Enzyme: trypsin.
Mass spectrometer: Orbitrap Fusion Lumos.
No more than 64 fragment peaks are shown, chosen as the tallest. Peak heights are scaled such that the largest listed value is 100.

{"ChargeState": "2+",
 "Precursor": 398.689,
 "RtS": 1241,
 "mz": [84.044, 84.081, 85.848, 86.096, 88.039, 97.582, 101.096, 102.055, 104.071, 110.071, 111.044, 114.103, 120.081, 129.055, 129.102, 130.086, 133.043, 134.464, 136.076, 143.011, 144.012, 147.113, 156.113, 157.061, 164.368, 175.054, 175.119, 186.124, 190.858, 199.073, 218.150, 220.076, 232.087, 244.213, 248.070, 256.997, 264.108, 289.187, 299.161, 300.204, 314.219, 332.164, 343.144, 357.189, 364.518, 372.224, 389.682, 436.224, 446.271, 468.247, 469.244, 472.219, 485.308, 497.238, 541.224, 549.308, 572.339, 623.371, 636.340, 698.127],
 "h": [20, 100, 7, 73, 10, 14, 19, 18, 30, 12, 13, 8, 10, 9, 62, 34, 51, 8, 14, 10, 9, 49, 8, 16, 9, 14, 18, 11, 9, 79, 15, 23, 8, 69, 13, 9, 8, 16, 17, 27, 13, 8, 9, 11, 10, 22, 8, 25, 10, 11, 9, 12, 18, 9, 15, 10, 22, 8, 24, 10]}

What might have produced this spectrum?
- C(cam)SIM(ox)AAK | 0.99

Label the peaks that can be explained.
147.11 y1, 218.15 y2, 289.19 y3, 436.22 y4, 549.31 y5, 636.34 y6, 248.07 b2, 129.10 y1-H2O, 130.09 y1-NH3, 372.22 y4-CH4SO, 485.31 y5-CH4SO, 572.34 y6-CH4SO, 343.14 b3-H2O, 133.04 a1, 220.08 a2, 389.68 p-H2O++, 332.16 int. IM(ox)A, 84.08 immonium K-NH3, 86.10 immonium L/I